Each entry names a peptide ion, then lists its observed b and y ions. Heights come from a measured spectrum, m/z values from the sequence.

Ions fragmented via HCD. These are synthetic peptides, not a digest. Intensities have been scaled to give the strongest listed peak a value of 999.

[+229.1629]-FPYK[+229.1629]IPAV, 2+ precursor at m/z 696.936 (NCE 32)
286.176 | 180 [y(3)+]
377.239 | 749 [b(1)+]
399.260 | 20 [y(4)+]
474.291 | 20 [b(2)+]
497.810 | 340 [b(4)++]
508.821 | 100 [y(7)++]
554.352 | 999 [b(5)++]
602.878 | 30 [b(6)++]
637.355 | 30 [b(3)+]
638.397 | 310 [b(7)++]
756.518 | 40 [y(5)+]
919.581 | 20 [y(6)+]
994.613 | 40 [b(4)+]
1016.634 | 420 [y(7)+]
1107.697 | 70 [b(5)+]

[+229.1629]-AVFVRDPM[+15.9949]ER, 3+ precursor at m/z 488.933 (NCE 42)
175.119 | 645 [y(1)+]
274.628 | 15 [y(4)++]
301.207 | 261 [b(1)+]
304.162 | 138 [y(2)+]
400.276 | 676 [b(2)+]
401.760 | 261 [b(5)++]
459.274 | 999 [b(6)++]
507.800 | 108 [b(7)++]
547.344 | 645 [b(3)+]
548.250 | 138 [y(4)+]
646.413 | 138 [b(4)+]

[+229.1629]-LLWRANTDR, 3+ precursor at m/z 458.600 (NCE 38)
175.119 | 999 [y(1)+]
253.122 | 50 [y(4)++]
290.146 | 60 [y(2)+]
343.254 | 450 [b(1)+]
391.194 | 120 [y(3)+]
399.763 | 110 [b(4)++]
456.338 | 699 [b(2)+]
459.731 | 80 [y(7)++]
492.303 | 140 [b(6)++]
505.237 | 180 [y(4)+]
516.273 | 160 [y(8)++]
542.827 | 80 [b(7)++]
576.274 | 490 [y(5)+]
600.340 | 440 [b(8)++]
642.418 | 150 [b(3)+]

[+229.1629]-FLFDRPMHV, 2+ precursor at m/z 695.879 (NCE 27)
255.145 | 140 [y(2)+]
377.239 | 260 [b(1)+]
454.763 | 130 [b(5)++]
483.238 | 180 [y(4)+]
490.323 | 200 [b(2)+]
568.810 | 90 [b(7)++]
637.339 | 999 [b(8)++]
639.340 | 579 [y(5)+]
752.418 | 490 [b(4)+]
754.366 | 80 [y(6)+]
901.435 | 140 [y(7)+]
908.519 | 130 [b(5)+]
1014.519 | 220 [y(8)+]

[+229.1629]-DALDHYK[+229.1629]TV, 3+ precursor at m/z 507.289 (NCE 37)
110.071 | 689 [Imm-H]
219.134 | 20 [y(2)+]
345.197 | 70 [b(1)+]
391.206 | 420 [b(5)++]
416.234 | 140 [b(2)+]
438.761 | 70 [y(5)++]
472.737 | 60 [b(6)++]
529.318 | 120 [b(3)+]
576.392 | 350 [y(3)+]
588.335 | 10 [y(8)++]
644.345 | 999 [b(4)+]
651.366 | 10 [b(7)++]
739.455 | 250 [y(4)+]
781.404 | 90 [b(5)+]
876.514 | 10 [y(5)+]

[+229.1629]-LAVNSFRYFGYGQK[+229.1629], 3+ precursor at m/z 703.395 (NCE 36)
343.254 | 919 [b(1)+]
376.276 | 999 [y(1)+]
414.291 | 519 [b(2)+]
504.334 | 210 [y(2)+]
509.306 | 380 [b(7)++]
513.360 | 420 [b(3)+]
561.356 | 769 [y(3)+]
627.403 | 410 [b(4)+]
664.372 | 130 [b(9)++]
697.875 | 120 [y(9)++]
714.435 | 350 [b(5)+]
724.419 | 260 [y(4)+]
741.391 | 90 [y(10)++]
774.414 | 120 [b(11)++]
781.441 | 779 [y(5)+]
798.412 | 330 [y(11)++]
847.946 | 310 [y(12)++]
861.503 | 180 [b(6)+]
866.954 | 160 [b(13)++]
883.465 | 859 [y(13)++]
928.509 | 420 [y(6)+]
1091.572 | 340 [y(7)+]
1247.673 | 150 [y(8)+]